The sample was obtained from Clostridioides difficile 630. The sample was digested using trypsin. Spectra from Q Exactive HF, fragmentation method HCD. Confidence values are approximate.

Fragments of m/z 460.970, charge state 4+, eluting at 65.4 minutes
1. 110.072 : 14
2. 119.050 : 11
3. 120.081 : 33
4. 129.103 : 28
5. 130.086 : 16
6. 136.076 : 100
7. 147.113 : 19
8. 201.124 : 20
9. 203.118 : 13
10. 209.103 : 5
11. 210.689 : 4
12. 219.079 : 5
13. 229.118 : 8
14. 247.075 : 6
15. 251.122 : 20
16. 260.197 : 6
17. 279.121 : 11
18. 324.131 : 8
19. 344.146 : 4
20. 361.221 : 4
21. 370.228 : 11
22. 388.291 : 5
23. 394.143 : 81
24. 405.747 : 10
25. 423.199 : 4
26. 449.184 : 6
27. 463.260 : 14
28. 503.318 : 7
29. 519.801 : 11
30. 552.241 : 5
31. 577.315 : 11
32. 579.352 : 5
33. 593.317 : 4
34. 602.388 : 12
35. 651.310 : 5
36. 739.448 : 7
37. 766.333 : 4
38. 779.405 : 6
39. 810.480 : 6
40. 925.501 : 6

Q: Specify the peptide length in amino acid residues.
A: A total of 15 residues.

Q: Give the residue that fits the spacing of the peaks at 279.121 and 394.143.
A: The separation is 115.022, consistent with aspartate (D) at residue mass 115.027.

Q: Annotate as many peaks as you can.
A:
147.11 → y1
260.20 → y2
388.29 → y3
503.32 → y4
602.39 → y5
739.45 → y6
370.23 → y6²⁺
810.48 → y7
405.75 → y7²⁺
463.26 → y8²⁺
519.80 → y9²⁺
577.32 → y10²⁺
279.12 → b2
394.14 → b3
129.10 → y1-H2O
130.09 → y1-NH3
361.22 → y6-H2O²⁺
251.12 → a2
201.12 → int. DL-CO
209.10 → int. AH
219.08 → int. MD-CO
229.12 → int. DL
247.08 → int. MD
324.13 → int. DAH
344.15 → int. DLD
423.20 → int. DAHV
110.07 → Imm-H
120.08 → Imm-F
136.08 → Imm-Y

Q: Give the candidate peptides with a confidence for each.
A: FMDMYDLDAHVDKIK, probability 99%

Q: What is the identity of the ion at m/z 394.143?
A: You are looking at b3 at m/z 394.143, which corresponds to the first 3 residues (FMD), charge 1+.